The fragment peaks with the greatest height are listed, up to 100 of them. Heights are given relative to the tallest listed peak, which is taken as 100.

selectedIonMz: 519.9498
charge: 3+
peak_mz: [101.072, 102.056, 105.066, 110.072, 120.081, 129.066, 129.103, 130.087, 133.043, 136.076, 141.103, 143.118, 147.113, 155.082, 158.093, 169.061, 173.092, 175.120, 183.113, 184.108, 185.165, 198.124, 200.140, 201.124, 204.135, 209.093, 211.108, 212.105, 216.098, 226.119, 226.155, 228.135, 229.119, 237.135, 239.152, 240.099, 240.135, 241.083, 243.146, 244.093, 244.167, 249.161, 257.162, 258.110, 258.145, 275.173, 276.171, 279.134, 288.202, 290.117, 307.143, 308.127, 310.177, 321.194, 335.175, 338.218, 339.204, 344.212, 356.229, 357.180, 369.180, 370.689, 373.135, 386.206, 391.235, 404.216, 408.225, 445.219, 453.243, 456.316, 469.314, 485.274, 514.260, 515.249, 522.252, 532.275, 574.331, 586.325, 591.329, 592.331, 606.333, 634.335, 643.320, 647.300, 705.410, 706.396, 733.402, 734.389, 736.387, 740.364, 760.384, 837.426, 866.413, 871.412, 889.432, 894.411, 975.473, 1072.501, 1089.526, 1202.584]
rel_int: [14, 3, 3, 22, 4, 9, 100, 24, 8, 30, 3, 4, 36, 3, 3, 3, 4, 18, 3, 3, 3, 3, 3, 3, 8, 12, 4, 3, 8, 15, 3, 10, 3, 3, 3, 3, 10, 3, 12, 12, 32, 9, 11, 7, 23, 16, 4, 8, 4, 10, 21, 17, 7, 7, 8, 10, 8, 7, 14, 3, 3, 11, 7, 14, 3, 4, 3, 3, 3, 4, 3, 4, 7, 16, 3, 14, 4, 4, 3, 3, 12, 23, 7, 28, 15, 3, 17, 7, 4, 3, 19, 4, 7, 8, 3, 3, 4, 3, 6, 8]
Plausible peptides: {"INKLNSQLDQEQK": "90%"}
Mods: none
Calculated monoisotopic mass: 1556.8158 Da
Precursor error: +7.5 ppm
Matched intensity: 44%
From protein: Translation initiation factor RLI1 (NCU03061, Q7SD02)
Taxon: Neurospora crassa
Measured neutral mass: 1556.828 Da
Explained peaks: 147.113 [y1], 275.173 [y2], 404.216 [y3], 532.275 [y4], 647.300 [y5], 760.384 [y6], 975.473 [y8], 1089.526 [y9], 228.135 [b2], 356.229 [b3], 469.314 [b4], 129.103 [y1-H2O], 130.087 [y1-NH3], 257.162 [y2-H2O], 258.145 [y2-NH3], 386.206 [y3-H2O], 514.260 [y4-H2O], 515.249 [y4-NH3], 871.412 [y7-NH3], 1072.501 [y9-NH3], 211.108 [b2-NH3], 338.218 [b3-H2O], 339.204 [b3-NH3], 226.155 [b4-H2O++], 200.140 [a2], 357.180 [QLD internal], 373.135 [DQE internal], 101.072 [imm(Q)], 102.056 [imm(E)]

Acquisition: Biological source: Neurospora crassa. Conditions of this sample: strain: FGSC 2489; genotype: wild type; medium: Vogel's salts, pre-grown on 2% sucrose; treatment: D-xylose; dose: 2 mM; time: 2 minute. Digested with trypsin. Spectra were acquired on Q Exactive.